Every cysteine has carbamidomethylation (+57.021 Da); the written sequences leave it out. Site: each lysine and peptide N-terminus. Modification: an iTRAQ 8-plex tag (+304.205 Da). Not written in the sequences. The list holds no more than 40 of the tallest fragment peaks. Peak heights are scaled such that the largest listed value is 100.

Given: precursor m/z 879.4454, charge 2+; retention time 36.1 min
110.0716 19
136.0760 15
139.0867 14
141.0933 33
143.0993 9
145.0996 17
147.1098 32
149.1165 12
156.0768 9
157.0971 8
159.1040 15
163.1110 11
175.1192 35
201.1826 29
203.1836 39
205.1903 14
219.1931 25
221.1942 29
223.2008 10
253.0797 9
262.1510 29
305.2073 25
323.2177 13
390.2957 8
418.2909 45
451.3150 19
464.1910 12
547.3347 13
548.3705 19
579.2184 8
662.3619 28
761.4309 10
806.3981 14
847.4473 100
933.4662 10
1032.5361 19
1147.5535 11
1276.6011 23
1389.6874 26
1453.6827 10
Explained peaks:
175.12 → y1
262.15 → y2
418.29 → b1
547.33 → b2
662.36 → b3
761.43 → b4
1147.55 → y11-CH4SO
1276.60 → y12-CH4SO
390.30 → a1
847.45 → prec-CH4SO²⁺
Sequence: IEDVTM[Oxidation]TSGIESR
Conf.: 99%
Error: -3.3 ppm | Intensity explained: 37% | Cleavages seen: 6 of 12 | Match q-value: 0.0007 | From protein: C-type lectin (C7M84_000901, A0A3R7QW14) | Measured neutral mass: 1756.876 Da | Specificity: one end was not made by the enzyme | Order not fixed by the main ion series: T5-E11

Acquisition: Sample species: Penaeus vannamei. Recorded for this sample: material: hepatopancreas; treatment: white spot syndrome virus infection; time: 12 h post infection. The digest was prepared with trypsin. Run on Q Exactive HF.